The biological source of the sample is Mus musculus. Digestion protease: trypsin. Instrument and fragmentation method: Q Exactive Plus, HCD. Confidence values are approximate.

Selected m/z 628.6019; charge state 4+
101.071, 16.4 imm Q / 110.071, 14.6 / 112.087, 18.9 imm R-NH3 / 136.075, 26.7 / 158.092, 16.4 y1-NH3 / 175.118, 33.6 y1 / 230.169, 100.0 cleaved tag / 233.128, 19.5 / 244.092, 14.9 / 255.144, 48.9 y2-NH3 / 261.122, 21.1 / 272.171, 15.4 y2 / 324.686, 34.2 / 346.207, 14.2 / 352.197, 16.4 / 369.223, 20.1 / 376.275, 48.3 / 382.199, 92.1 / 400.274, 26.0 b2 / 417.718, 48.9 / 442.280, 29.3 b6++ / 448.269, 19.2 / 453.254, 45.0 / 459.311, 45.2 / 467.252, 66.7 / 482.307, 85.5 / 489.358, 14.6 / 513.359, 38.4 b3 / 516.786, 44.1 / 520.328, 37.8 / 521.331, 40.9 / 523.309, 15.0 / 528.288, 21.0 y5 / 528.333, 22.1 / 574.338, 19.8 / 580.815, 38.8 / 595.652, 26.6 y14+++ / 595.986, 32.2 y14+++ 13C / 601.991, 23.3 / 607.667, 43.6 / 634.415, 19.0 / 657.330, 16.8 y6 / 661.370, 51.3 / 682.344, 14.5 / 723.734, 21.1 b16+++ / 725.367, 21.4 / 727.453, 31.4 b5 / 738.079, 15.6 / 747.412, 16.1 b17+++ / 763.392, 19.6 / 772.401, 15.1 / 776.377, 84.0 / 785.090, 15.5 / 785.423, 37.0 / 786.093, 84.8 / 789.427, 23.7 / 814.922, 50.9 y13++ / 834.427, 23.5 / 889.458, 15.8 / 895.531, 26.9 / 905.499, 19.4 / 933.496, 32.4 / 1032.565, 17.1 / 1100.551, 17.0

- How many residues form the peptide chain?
  It has 19 residues.

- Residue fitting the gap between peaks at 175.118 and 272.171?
  For a gap of 97.053, the match is proline (P), with residue mass 97.053.

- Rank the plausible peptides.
  1) (tmt)-GLLVDRPSETK(tmt)AEEQGAPR - 0.99

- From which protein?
  Apoptotic chromatin condensation inducer in the nucleus (Acin1, Q9JIX8), residues 1096 to 1114.

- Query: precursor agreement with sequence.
  Since the calculated m/z is 628.6037, the error works out to -2.9 ppm.